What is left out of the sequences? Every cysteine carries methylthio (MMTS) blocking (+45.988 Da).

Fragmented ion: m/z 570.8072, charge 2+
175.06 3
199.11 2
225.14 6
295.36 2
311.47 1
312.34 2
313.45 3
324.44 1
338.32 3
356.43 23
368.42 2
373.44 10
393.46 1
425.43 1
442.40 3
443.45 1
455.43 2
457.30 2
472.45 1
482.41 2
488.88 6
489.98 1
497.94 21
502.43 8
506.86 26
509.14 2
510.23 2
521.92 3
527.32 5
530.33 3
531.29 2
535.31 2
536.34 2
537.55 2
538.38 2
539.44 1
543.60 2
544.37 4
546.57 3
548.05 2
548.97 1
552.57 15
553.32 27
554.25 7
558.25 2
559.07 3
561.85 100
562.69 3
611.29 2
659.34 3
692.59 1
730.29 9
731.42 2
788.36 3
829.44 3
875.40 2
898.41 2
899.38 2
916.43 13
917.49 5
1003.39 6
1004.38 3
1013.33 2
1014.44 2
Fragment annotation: y_4 = 530.33, y_5 = 659.34, y_6 = 730.29, y_7 = 829.44, y_8 = 916.43, y_9 = 1003.39, y_9++ = 502.43, b_2 = 225.14, b_9++ = 497.94, precursor-H2O++ = 561.85, y_6 13C = 731.42, y_8 13C = 917.49, y_9 13C = 1004.38
Top hit: HSSVAEQVRK
Posterior probability: 99%
Competing matches: none
Mods: none; Precursor mass error: -4.3 ppm; Matched intensity: 47%; Bonds covered: 7 of 9; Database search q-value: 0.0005; Protein's organism: Bemisia tabaci; Measured neutral mass: 1139.600 Da

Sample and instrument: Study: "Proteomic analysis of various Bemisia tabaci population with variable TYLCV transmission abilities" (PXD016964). The sample under study is from Bemisia tabaci. Sample details: material: whole adult insects; medium: cotton seedlings. For digestion, trypsin was used. The instrument was LTQ Orbitrap Velos. Low-resolution MS/MS; allow 0.5 m/z on fragment masses.